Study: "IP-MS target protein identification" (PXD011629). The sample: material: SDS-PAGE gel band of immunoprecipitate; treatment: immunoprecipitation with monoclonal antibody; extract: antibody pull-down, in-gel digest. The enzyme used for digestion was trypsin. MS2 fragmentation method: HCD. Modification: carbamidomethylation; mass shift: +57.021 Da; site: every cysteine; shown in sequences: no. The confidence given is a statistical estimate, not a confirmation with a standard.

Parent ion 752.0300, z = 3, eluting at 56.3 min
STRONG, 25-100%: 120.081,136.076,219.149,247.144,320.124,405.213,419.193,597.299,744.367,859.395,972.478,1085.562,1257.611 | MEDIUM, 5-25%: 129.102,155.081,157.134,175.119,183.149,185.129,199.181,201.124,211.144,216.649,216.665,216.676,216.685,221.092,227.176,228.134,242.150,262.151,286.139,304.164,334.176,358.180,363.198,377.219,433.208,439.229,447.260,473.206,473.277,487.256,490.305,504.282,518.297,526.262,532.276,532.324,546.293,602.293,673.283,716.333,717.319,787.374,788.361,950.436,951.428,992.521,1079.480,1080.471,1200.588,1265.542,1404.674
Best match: AIGYLIPLM[Oxidation]DAEYAN[Deamidated]YYTR
How sure: 0.50
Runners-up: AIGYLIPLM[Oxidation]DAEYANYYTR selected as M+1 0.10
Deamidation and a 13C precursor both add about 1 Da.
Observed mass: 2253.068 Da
Labelled peaks under the best match: imm(Y) = 136.076, a2 = 157.134, y1 = 175.119, b2 = 185.129, b3 = 242.150, internal IGY = 334.176, internal PLM[Oxidation] = 358.180, a4 = 377.219, b4 = 405.213, y3 = 439.229, internal IGYL = 447.260, internal PLM[Oxidation]D = 473.206, a5 = 490.305, b5 = 518.297, y4 = 602.293, internal PLM[Oxidation]DAE = 673.283, y5 = 717.319, y6 = 788.361, y7 = 951.428, y8 = 1080.471, b10-H2O = 1085.562